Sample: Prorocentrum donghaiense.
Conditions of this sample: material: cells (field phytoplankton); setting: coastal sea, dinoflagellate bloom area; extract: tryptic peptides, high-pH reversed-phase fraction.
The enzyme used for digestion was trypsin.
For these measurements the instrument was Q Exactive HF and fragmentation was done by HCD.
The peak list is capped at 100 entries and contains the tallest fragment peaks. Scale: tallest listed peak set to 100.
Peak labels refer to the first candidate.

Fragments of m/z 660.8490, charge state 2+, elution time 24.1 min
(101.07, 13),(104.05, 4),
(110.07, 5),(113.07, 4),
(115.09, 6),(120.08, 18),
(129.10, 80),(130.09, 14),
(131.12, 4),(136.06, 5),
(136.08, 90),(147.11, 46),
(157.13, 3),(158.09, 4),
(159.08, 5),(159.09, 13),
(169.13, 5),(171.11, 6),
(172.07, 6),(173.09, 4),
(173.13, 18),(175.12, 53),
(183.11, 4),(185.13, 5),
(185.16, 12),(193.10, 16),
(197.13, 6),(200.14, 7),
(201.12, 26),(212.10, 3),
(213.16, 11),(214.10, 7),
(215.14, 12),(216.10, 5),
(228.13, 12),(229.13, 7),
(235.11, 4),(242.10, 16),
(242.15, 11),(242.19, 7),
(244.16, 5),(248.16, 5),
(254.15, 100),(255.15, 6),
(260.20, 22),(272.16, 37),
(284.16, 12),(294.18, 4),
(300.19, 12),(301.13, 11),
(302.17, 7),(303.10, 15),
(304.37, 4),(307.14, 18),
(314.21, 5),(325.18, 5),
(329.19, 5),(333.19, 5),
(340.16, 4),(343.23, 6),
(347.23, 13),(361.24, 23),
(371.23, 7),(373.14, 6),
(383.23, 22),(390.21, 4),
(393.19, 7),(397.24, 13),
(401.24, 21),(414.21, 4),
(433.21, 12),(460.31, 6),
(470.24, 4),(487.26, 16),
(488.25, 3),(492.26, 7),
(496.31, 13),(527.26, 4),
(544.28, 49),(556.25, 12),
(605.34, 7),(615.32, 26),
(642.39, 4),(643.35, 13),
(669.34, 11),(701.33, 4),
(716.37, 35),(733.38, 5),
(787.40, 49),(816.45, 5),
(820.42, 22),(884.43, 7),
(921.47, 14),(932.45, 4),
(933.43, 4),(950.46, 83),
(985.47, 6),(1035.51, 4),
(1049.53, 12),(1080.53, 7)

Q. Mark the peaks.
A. 175.12 [y1 +R]; 390.21 [y3 +NT]; 487.26 [y4 +P]; 544.28 [y5 +G]; 615.32 [y6 +A]; 716.37 [y7 +T]; 787.40 [y8 +A]; 950.46 [y9 +Y]; 1049.53 [y10 +V]; 159.08 [b2 +GT]; 272.16 [b3 +L]; 371.23 [b4 +V]; 605.34 [b6 +YA]; 158.09 [y1-NH3]; 470.24 [y4-NH3]; 527.26 [y5-NH3]; 932.45 [y9-H2O]; 933.43 [y9-NH3]; 254.15 [b3-H2O]; 244.16 [a3]; 343.23 [a4]; 173.09 [internal AT]; 185.16 [internal LV-CO]; 197.13 [internal TL-H2O]; 212.10 [internal PN]; 213.16 [internal LV]; 215.14 [internal TL]; 216.10 [internal NT]; 235.11 [internal YA]; 314.21 [internal TLV]; 340.16 [internal AGPN]; 136.08 [Y immonium]

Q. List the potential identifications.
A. GTLVYATAGPNTR
Assignment confidence: 0.99

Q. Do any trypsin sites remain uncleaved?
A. None present.

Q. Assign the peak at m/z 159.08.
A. The peak at m/z 159.08 is assigned to b2, which represents the first 2 residues (GT), charge 1+.

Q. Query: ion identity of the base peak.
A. The peak at m/z 254.15 comes from b3-H2O, that is, the first 3 residues (GTL), charge 1+ after loss of water.